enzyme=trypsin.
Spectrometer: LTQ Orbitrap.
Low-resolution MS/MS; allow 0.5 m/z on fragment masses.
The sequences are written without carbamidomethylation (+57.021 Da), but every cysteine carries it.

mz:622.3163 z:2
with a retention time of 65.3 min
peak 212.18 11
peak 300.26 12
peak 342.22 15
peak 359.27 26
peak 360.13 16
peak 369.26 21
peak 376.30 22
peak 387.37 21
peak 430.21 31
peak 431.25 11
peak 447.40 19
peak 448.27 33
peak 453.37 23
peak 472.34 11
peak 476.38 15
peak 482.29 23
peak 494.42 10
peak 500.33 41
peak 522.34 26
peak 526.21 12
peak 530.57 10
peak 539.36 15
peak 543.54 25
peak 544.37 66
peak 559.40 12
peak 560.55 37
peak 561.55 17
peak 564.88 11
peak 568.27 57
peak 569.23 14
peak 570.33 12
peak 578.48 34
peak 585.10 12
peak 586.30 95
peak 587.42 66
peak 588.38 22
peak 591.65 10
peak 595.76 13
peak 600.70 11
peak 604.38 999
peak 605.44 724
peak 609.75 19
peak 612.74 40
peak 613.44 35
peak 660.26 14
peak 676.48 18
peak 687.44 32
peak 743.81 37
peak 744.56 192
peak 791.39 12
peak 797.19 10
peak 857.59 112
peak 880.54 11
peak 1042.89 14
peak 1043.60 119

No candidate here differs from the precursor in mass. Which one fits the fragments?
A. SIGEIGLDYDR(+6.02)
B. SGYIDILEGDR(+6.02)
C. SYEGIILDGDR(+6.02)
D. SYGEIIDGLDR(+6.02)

The answer is A. Matched b and y ion counts: 8 for A, 3 for B, 1 for C and 1 for D.

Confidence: secure, 99%
Fragment annotation: y6 744.56; y9 1043.60; y7 857.59; b5 500.33; parent-H2O²⁺ 613.44; y5 687.44; a4 359.27; y9²⁺ 522.34; b5-H2O 482.29; b4-H2O 369.26; b4 387.37